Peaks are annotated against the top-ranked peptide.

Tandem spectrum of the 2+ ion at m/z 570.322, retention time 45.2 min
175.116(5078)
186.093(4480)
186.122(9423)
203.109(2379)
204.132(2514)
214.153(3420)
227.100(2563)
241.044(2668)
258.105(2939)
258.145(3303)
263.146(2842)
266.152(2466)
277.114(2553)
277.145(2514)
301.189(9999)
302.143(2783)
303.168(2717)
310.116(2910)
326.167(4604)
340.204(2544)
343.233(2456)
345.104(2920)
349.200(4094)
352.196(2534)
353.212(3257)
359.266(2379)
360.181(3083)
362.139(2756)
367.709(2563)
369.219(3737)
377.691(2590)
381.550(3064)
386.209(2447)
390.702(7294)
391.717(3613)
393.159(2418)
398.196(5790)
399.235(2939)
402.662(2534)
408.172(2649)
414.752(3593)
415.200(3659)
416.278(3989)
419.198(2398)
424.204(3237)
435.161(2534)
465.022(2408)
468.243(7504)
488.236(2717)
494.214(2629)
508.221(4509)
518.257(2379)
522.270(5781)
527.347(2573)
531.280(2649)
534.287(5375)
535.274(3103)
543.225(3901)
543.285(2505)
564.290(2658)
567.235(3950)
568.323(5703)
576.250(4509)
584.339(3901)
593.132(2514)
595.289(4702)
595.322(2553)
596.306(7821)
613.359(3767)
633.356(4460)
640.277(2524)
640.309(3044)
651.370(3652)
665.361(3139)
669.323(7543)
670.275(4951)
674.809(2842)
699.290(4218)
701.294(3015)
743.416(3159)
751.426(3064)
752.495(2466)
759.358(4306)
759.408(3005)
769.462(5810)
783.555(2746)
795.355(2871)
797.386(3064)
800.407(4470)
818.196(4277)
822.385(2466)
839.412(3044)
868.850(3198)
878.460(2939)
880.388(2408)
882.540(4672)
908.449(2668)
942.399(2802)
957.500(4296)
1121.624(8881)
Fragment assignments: no assignments
Possible identities: not identified

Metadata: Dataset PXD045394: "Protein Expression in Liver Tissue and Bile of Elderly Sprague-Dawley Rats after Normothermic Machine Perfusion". This one is from Rattus norvegicus. Sample details: strain: Sprague-Dawley; material: liver tissue. Peptides were generated by digestion with trypsin. MS/MS acquired on impact II.